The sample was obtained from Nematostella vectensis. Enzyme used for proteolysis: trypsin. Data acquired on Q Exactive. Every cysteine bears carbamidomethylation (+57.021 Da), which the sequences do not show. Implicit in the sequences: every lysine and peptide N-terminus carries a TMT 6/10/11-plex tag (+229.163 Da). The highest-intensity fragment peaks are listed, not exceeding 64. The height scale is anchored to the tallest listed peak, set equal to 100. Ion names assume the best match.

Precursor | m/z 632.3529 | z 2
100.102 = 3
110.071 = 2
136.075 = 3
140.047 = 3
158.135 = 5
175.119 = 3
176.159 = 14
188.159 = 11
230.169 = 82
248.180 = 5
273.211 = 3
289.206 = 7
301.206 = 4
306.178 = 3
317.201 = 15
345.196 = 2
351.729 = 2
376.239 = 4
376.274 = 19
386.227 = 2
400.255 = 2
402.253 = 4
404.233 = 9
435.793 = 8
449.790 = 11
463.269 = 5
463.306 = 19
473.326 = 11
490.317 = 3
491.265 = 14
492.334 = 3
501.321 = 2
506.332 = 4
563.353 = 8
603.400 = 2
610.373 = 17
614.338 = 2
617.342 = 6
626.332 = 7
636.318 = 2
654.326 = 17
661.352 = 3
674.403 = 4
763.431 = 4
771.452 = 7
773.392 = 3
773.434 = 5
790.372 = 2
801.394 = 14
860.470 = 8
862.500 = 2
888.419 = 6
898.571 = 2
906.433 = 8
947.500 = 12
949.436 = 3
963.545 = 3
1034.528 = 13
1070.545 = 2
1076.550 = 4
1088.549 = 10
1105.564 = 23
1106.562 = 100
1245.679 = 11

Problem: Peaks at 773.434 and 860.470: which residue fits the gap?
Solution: With a residue mass of 87.032, serine (S) matches the gap of 87.036.

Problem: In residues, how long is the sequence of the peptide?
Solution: Residue count: 7.

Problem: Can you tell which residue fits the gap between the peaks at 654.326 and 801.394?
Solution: The observed gap, 147.068, agrees with the residue mass of phenylalanine (F), 147.068.

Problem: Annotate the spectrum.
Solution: 136.075 = immonium Y | 230.169 = whole tag | 289.206 = a1 | 317.201 = b1 | 376.239 = a2 | 376.274 = y1 | 404.233 = b2 | 463.269 = a3 | 463.306 = y2 | 491.265 = b3 | 610.373 = y3 | 626.332 = a4 | 636.318 = b4-H2O | 654.326 = b4 | 773.434 = y4 | 801.394 = b5 | 860.470 = y5 | 888.419 = b6 | 947.500 = y6

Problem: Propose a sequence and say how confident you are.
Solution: SSSYFSK
Probability: 99%

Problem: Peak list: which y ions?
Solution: y1, y2, y3, y4, y5 and y6.

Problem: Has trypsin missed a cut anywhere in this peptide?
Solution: The peptide contains none.

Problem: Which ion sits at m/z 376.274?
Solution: The ion y1 accounts for m/z 376.274: the last residue (K), charge 1+.